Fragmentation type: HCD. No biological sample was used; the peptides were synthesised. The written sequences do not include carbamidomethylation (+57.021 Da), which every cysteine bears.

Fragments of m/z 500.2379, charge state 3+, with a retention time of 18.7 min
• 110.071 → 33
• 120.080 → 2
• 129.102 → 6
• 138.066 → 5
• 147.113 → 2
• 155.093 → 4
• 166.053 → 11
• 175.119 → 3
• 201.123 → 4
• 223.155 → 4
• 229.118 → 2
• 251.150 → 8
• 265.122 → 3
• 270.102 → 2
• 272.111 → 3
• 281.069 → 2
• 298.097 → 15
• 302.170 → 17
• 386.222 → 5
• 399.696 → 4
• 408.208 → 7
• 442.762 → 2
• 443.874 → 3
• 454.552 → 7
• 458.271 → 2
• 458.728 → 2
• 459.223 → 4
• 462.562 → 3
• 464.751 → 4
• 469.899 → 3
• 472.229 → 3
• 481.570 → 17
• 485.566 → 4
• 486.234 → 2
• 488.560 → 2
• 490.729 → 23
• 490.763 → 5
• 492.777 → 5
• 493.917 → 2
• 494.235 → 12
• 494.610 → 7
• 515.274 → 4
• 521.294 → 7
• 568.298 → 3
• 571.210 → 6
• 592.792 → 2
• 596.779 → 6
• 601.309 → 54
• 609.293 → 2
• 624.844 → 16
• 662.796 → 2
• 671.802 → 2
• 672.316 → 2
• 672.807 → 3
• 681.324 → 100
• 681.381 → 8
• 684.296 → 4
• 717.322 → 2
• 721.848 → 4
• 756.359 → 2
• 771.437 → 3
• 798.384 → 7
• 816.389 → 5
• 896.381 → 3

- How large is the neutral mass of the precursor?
  Take the m/z, subtract 1.00728, multiply what remains by 3, and you get 1497.692 Da.

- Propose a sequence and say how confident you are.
  HCCILPDRNTGR (prob. 0.99)

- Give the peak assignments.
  {"110.071": "H immonium", "175.119": "y1", "270.102": "a2", "298.097": "b2", "302.170": "y5^2", "399.696": "y7-17^2", "408.208": "y7^2", "454.552": "y11^3", "464.751": "y8^2", "494.235": "prec-18^3", "521.294": "y9^2", "571.210": "b4", "592.792": "y10-17^2", "601.309": "y10^2", "662.796": "b11^2", "672.316": "y11-18^2", "672.807": "y11-17^2", "681.324": "y11^2", "684.296": "b5", "798.384": "y7-17", "896.381": "b7"}